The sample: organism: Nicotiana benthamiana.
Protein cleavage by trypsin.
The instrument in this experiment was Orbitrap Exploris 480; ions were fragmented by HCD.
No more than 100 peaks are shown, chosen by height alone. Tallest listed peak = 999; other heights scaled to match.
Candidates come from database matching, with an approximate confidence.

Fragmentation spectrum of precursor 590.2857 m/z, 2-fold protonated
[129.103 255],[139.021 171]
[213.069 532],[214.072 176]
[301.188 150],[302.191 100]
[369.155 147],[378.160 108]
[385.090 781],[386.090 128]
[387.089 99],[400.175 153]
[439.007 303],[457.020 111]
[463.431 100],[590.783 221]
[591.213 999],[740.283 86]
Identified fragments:
y3	301.188
y1-18	129.103
Potential peptides:
- KTDFGDGASPGK | 0.60
Measured neutral mass: 1178.557 Da